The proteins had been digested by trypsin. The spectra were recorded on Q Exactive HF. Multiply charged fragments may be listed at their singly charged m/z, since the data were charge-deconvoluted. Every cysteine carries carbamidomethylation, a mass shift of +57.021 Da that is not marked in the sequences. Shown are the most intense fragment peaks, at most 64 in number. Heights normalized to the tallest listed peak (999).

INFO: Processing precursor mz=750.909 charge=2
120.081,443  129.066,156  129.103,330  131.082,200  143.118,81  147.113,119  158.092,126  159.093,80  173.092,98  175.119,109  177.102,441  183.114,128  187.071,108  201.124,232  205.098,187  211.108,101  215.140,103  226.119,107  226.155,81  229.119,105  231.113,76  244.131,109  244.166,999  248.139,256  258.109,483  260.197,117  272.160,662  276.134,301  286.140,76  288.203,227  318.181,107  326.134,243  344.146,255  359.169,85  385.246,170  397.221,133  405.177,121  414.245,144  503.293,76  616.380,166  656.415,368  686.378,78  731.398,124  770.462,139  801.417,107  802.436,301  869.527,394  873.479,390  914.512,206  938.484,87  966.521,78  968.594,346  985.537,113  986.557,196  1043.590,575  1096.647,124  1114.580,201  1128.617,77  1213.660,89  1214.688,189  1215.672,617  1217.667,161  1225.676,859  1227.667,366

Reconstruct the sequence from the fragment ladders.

Taking the precursor at m/z 750.909 with its charge of 2+, we get a neutral mass of 1499.803 Da.

The y ladder begins at 19.018 (water plus a proton) and is read from the C-terminus:
y1 147.113: +128.095 = K
y2 260.197: +113.084 = L/I
y 656.415: +396.218 = a stretch of undetermined residues
y 770.462: +114.047 = N
y 869.527: +99.065 = V
y 968.594: +99.067 = V
y 1096.647: +128.053 = Q
Going from the last y ion to the whole peptide (MH+): 404.16 = a stretch of undetermined residues

b series, read from the N-terminus, starting from a proton (1.007):
b 129.066: +128.059 = possibly Q, or A + G (order not shown)
b 258.109: +129.043 = E
b 405.177: +147.068 = F

These singly charged ions give only part of the sequence: (128.059 Da)EFQVVN(396.218 Da)LK. Read L as L or I.

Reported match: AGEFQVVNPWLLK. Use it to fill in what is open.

AG accounts for the 128.059 gap (calc. 128.059).
PWL accounts for the 396.218 gap (calc. 396.216).
Total: 1499.814 Da calculated, 1499.803 Da from the precursor.

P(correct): 0.90
What each peak is:
258.109	b3
120.081	Imm-F
869.527	y7
656.415	y5
968.594	y8
129.103	y1-H2O
129.066	b2
770.462	y6
397.221	int(PWL)
1096.647	y9
405.177	b4
147.113	y1
260.197	y2
159.093	Imm-W
Another precursor seems to contribute: EVDIGLAADIGSLAR [z=2] - y1 175.119, b2 229.119, b3 344.146, y5 503.293, y6 616.380, y9 873.479, y11 1043.590